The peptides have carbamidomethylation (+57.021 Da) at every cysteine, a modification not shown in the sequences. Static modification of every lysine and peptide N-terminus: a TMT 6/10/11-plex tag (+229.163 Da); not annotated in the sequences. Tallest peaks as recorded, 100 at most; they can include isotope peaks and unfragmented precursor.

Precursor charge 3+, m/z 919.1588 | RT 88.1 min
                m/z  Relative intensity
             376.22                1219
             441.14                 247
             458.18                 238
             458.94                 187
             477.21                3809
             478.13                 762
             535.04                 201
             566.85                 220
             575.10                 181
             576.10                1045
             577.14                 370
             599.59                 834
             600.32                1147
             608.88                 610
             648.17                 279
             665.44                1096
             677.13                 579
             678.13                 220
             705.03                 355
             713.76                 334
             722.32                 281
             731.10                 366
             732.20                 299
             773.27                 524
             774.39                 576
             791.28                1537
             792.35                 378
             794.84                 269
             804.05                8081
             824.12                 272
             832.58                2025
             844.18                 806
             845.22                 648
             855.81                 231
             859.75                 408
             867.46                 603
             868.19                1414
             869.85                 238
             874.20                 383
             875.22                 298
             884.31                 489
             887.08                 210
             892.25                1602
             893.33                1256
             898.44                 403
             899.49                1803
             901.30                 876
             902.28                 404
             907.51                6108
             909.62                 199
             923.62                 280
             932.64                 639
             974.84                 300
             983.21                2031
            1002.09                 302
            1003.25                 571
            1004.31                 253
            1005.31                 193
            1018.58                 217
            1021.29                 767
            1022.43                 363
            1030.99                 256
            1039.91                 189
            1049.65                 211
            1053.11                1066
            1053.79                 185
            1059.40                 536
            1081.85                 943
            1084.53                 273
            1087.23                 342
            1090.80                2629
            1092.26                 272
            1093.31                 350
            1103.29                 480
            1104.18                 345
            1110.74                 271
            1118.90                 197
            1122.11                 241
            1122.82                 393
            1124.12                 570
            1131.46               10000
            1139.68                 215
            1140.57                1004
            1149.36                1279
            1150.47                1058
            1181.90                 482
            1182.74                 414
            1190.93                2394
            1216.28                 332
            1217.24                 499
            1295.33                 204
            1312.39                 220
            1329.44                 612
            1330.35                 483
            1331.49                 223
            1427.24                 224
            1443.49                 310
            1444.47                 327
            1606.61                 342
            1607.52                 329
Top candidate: NQMQIASTLLNYGAETNTVTK
Match confidence: near certain
Mods: only the fixed ones; Matched intensity: 49%; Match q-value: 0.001; Source protein: Ankyrin-2 (Ank2, Q8C8R3); Neutral mass: 2754.455 Da; Stretches of unproven order: N1-Q4, A6-T8
Peak labels: 376.22 y1; 477.21 y2; 478.13 y2 M+1; 575.10 a3; 576.10 y3; 577.14 y3 M+1; 665.44 b10++; 677.13 y4; 678.13 y4 M+1; 731.10 b4; 773.27 y5-H2O; 791.28 y5; 792.35 y5 M+1; 804.05 b12++; 832.58 b13++; 844.18 b5; 868.19 b14++ or y14-H2O++; 892.25 y6; 983.21 b16++; 1021.29 y7; 1022.43 y7 M+1; 1081.85 b18-H2O++ or b18-NH3++; 1090.80 b18++; 1103.29 b8; 1104.18 b8 M+1; 1149.36 y9; 1150.47 y9 M+1; 1190.93 b20++; 1329.44 b10; 1330.35 b10 M+1; 1443.49 b11; 1444.47 b11 M+1; 1606.61 b12; 1607.52 b12 M+1

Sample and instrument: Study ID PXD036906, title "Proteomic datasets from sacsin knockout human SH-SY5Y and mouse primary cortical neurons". The biological material was derived from Mus musculus. Digest: trypsin. Precursor fragmentation: CID. The fragment scans are low resolution (about ±0.5 m/z).